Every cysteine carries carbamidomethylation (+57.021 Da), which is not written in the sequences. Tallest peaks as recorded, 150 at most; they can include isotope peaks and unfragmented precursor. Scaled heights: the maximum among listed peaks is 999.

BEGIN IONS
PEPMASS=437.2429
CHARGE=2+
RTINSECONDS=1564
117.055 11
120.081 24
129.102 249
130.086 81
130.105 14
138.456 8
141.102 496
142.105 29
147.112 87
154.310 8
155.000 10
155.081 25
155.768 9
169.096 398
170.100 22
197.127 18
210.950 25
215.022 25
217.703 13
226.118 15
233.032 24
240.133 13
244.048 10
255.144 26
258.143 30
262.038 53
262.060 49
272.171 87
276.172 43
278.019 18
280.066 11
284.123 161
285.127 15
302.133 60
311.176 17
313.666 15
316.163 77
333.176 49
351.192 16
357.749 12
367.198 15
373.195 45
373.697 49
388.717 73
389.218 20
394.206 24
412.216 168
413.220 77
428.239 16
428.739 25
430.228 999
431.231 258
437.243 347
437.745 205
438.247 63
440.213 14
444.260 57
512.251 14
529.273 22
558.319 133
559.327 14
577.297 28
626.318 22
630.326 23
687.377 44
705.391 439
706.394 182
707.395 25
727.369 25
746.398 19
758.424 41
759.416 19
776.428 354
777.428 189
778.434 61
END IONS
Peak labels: y1 (147.112), y3 (333.176), y4 (430.228), y5 (558.319), y6 (705.391), y7 (776.428), y7++ (388.717), b2 (169.096), b3 (316.163), b4 (444.260), b7 (727.369), y1-H2O (129.102), y1-NH3 (130.086), y2-H2O (258.143), y4-H2O (412.216), y6-H2O (687.377), y7-H2O (758.424), a2 (141.102), precursor-H2O++ (428.239), precursor++ (437.243), int(PG) (155.081), int(FK) (276.172), int(PGE) (284.123), imm F (120.081), y1-H2O isotope (130.105), a2 isotope (142.105), b2 isotope (170.100), int(PGE) isotope (285.127), y7++ isotope (389.218), y4-H2O isotope (413.220), y4 isotope (431.231), precursor++ isotope (437.745), precursor++ 2nd isotope (438.247), y5 isotope (559.327), y6 isotope (706.394), y6 2nd isotope (707.395), y7 isotope (777.428), y7 2nd isotope (778.434)
Assignment: PAFKPGEK, 99%
Modifications: none
Theoretical neutral mass: 872.4756 Da
Species: Homo sapiens
Observed mass: 872.471 Da

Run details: The sample is from Homo sapiens. Method used for fragmentation: HCD.